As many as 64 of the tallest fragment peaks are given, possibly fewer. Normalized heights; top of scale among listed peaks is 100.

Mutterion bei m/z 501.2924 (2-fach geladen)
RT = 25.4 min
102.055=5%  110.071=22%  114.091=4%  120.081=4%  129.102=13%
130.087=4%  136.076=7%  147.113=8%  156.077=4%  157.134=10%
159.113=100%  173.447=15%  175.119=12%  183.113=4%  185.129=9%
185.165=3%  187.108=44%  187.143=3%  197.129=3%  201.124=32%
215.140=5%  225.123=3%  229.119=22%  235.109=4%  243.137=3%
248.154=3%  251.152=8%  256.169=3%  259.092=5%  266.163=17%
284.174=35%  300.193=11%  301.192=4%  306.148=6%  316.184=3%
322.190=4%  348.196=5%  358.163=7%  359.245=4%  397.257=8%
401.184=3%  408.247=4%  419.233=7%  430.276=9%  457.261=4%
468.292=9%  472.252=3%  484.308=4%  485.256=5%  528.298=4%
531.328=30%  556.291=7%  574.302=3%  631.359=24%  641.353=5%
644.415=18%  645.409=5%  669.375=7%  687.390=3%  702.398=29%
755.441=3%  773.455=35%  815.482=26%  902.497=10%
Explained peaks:
imm H: 110.07
y(1)-H2O: 129.10
y(1)-NH3: 130.09
imm Y: 136.08
y(1): 147.11
int. LA-CO: 157.13
a(2): 159.11
int. LA: 185.13
b(2): 187.11
int. AY: 235.11
int. LH: 251.15
y(2)-H2O: 266.16
y(2): 284.17
b(3): 300.19
int. AYA: 306.15
y(5)²⁺: 316.18
int. ALH: 322.19
int. LAY: 348.20
y(3): 397.26
y(7)²⁺: 408.25
b(8)-H2O²⁺: 419.23
y(4): 468.29
int. YALH: 485.26
y(5): 631.36
y(6): 702.40
y(7): 815.48
Proposed sequence: SVLAYALHK, weak, 50%; or SVLAYAIHK, weak, 50%

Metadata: Biological source: Fusobacterium nucleatum subsp. nucleatum ATCC 23726. Sample details: strain: ATCC 23726. Cleavage enzyme: trypsin. The instrument was Orbitrap Fusion, and the fragmentation method was HCD.